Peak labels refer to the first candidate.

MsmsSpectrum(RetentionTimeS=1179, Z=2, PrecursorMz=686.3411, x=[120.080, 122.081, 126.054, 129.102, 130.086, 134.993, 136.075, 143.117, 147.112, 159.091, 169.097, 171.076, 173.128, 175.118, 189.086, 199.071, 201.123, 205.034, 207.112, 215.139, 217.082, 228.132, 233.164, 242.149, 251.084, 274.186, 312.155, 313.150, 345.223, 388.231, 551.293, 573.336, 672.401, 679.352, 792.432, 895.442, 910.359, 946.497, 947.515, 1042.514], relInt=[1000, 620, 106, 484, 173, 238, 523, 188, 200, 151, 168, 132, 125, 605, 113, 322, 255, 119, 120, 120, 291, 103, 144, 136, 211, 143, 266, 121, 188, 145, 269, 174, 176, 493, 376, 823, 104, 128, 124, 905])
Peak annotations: y1 +R at 175.118; y2 +V at 274.186; y3 +N at 388.231; y4 +Y at 551.293; y5 +Q at 679.352; y6 +I at 792.432; y7 +C at 895.442; y8 +F at 1042.514; b2 +ES at 217.082; b2-H2O at 199.071; b3-H2O at 312.155; a2 at 189.086; SI-CO internal at 173.128; SI internal at 201.123; IQ internal at 242.149; FC internal at 251.084; imm. F at 120.080; imm. Y at 136.075
Rank 1: ESIFCIQYNVR
Estimated confidence: 99%
Modifications: none
Formula: C61H94N16O18S
Theoretical neutral mass: 1370.6653 Da
Share of listed intensity explained: 63%
Cleavages seen: 9 of 10
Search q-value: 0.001
Precursor neutral mass: 1370.668 Da

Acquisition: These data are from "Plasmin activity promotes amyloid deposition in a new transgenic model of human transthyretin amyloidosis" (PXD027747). The material is from Mus musculus. enzyme=trypsin. Mass spectrometer Q Exactive, fragmentation HCD.